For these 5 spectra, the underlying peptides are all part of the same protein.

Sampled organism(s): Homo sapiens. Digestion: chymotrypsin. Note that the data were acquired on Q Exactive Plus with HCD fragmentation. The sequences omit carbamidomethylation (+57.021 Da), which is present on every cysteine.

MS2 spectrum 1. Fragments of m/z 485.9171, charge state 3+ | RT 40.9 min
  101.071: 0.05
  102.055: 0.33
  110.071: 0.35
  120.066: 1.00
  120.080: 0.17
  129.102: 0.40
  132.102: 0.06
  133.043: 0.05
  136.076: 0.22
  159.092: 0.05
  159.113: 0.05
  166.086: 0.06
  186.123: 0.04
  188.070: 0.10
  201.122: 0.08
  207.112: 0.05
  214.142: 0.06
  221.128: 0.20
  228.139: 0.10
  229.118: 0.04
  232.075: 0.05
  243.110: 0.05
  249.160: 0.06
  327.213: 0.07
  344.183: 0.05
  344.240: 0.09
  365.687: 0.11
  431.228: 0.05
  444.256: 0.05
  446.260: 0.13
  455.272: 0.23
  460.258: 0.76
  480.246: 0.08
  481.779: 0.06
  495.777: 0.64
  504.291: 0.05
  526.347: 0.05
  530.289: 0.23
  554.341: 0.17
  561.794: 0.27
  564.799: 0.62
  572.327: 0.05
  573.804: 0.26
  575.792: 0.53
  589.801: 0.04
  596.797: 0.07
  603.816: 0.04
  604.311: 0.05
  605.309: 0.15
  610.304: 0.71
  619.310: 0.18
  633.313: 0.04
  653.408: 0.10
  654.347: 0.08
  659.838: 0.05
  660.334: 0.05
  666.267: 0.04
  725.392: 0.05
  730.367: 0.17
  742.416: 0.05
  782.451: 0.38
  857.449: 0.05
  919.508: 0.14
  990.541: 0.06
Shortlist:
1. RGLQVVEHACSVT - very strong
Interpreted peaks: imm Q = 101.071; y1-H2O = 102.055; imm H = 110.071; y1 = 120.066; imm C(cam) = 133.043; y2-H2O = 201.122; b4++ = 228.139; internal VE = 229.118; internal AC = 232.075; b3 = 327.213; b4 = 455.272; b8++ = 460.258; precursor-NH3+++ = 480.246; b9++ = 495.777; a5 = 526.347; b5 = 554.341; b10++ = 575.792; b11-H2O++ = 610.304; b11++ = 619.310; b6 = 653.408; b12-H2O++ = 659.838; b12-NH3++ = 660.334; b7 = 782.451; b8 = 919.508; b9 = 990.541

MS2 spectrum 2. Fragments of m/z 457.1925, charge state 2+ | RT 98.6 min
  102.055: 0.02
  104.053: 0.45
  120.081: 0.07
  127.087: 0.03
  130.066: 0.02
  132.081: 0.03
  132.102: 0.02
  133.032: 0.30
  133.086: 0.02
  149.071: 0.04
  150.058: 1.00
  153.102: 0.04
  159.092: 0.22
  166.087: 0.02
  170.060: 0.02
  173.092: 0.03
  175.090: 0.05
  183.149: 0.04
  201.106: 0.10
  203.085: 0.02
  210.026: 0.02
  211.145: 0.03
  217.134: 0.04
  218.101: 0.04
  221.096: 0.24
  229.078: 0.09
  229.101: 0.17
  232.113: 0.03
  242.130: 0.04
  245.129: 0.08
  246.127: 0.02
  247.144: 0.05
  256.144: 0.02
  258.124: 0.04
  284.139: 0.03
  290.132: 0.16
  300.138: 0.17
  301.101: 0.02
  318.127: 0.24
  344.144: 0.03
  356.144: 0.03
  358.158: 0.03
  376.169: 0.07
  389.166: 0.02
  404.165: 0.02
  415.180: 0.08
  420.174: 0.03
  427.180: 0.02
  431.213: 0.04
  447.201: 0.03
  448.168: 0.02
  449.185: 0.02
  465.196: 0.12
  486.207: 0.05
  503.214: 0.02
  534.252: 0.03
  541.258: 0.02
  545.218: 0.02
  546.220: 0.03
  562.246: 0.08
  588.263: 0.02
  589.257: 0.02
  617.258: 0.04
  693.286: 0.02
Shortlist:
1. WMFPMAM - very strong
Interpreted peaks: imm M = 104.053; imm F = 120.081; y1 = 150.058; imm W = 159.092; internal PM-CO = 201.106; y2-H2O = 203.085; internal FP-CO = 217.134; y2 = 221.096; internal PM = 229.101; internal FP = 245.129; a2 = 290.132; internal PMA = 300.138; b2 = 318.127; internal MFP = 376.169; y4 = 449.185; b3 = 465.196; a4 = 534.252; b4 = 562.246; b5 = 693.286

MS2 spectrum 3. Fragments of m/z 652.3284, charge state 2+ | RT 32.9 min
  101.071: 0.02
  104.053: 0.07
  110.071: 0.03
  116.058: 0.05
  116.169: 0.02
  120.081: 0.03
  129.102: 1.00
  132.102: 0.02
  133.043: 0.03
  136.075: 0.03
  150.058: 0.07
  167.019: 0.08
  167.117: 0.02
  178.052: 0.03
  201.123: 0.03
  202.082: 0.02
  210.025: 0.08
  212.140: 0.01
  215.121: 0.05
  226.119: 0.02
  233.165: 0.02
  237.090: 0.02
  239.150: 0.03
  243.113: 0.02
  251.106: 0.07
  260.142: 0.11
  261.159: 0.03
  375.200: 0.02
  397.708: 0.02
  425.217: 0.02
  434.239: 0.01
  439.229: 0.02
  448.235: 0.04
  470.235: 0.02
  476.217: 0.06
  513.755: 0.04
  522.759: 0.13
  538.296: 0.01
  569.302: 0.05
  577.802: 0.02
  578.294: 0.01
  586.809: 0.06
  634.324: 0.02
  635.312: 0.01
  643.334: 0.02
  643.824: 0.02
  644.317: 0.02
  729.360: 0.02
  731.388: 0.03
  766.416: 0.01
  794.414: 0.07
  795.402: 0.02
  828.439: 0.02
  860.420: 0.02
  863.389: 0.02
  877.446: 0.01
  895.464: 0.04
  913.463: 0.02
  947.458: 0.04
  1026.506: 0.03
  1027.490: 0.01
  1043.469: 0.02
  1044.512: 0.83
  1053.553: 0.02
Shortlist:
1. MKPSERVPGATM - very strong
Interpreted peaks: imm M = 104.053; y1 = 150.058; internal PGA = 226.119; b2-NH3 = 243.113; y2 = 251.106; b2 = 260.142; internal PSER = 470.235; y5 = 476.217; y10-H2O++ = 513.755; y10++ = 522.759; internal PSERV = 569.302; b11++ = 577.802; y11-NH3++ = 578.294; y11++ = 586.809; y7 = 731.388; b7 = 828.439; y8 = 860.420; y9 = 947.458; y10-H2O = 1026.506; y10-NH3 = 1027.490; y10 = 1044.512; b10 = 1053.553

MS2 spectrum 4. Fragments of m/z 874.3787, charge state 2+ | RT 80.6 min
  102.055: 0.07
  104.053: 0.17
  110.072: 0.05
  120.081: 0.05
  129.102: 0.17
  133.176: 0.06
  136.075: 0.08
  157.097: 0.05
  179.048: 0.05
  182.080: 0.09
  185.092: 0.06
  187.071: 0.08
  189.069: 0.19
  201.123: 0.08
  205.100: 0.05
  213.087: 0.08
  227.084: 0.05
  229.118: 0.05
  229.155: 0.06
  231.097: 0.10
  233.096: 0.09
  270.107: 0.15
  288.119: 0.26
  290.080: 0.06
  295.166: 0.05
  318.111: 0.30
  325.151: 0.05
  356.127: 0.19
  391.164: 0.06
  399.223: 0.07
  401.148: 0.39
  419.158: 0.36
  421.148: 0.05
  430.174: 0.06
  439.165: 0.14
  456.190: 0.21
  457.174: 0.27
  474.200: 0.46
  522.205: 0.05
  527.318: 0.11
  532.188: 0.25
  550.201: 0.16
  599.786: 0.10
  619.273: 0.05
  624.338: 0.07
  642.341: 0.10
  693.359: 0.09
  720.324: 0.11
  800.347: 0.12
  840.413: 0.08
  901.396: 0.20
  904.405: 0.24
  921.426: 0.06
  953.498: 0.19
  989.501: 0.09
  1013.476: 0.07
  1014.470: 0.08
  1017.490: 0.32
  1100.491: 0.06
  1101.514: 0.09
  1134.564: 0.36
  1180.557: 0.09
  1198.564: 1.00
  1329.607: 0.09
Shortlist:
1. MGETMPSITKDM[+15.9949]DLY - very strong
Interpreted peaks: imm E = 102.055; imm M = 104.053; imm Y = 136.075; internal PS-CO = 157.097; y1 = 182.080; internal PS = 185.092; internal GE = 187.071; b2 = 189.069; internal SI = 201.123; internal TM-CO = 205.100; internal ET-H2O = 213.087; internal DL = 229.118; internal ET = 231.097; internal TM = 233.096; internal GET-H2O = 270.107; internal GET = 288.119; y2 = 295.166; b3 = 318.111; a4 = 391.164; internal PSIT = 399.223; b4-H2O = 401.148; b4 = 419.158; a5 = 522.205; internal PSITK = 527.318; b5-H2O = 532.188; b5 = 550.201; y10++ = 599.786; internal PSITKD = 642.341; y6 = 800.347; y7 = 901.396; y8 = 1014.470; y9 = 1101.514; y10-CH4SO = 1134.564; y10-H2O = 1180.557; y10 = 1198.564; y11 = 1329.607

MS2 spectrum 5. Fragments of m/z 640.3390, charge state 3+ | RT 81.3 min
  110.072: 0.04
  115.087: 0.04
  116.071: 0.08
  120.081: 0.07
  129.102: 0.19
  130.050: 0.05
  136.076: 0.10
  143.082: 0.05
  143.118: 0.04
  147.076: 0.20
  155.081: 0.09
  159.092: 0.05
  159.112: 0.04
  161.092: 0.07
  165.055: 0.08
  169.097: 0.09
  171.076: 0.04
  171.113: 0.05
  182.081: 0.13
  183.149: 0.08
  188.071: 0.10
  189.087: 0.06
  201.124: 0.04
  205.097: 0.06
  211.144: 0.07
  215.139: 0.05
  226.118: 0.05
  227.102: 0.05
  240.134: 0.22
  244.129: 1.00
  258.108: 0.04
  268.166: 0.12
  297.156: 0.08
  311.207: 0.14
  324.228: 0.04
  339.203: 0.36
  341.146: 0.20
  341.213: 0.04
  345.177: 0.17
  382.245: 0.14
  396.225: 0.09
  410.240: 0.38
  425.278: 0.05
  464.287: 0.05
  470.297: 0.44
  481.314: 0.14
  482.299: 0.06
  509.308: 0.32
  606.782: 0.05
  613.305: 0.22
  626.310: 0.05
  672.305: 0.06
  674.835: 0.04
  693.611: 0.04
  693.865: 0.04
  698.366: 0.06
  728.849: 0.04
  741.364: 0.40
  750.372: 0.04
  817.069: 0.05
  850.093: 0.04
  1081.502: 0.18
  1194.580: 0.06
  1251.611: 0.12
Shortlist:
1. RVNAGDQPGADLGPLITPQ - very strong
Interpreted peaks: b2-NH3++ = 120.081; y1-NH3 = 130.050; y1 = 147.076; y2-H2O = 226.118; y2-NH3 = 227.102; y2 = 244.129; internal LGP = 268.166; internal PLI = 324.228; internal DQP = 341.146; y3 = 345.177; internal PLIT = 425.278; b6 = 613.305; b13++ = 626.310; b14++ = 674.835; b7 = 741.364; b11 = 1081.502; b12 = 1194.580; b13 = 1251.611

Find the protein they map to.
Methylmalonate-semialdehyde/malonate-semialdehyde dehydrogenase [acylating], mitochondrial (ALDH6A1, Q02252).

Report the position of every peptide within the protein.
RGLQVVEHACSVT (140-152), MGETMPSITKDMDLY (156-170), WMFPMAM (194-200), MKPSERVPGATM (208-219), RVNAGDQPGADLGPLITPQ (344-362).

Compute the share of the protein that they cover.
66 of its 535 residues (12%).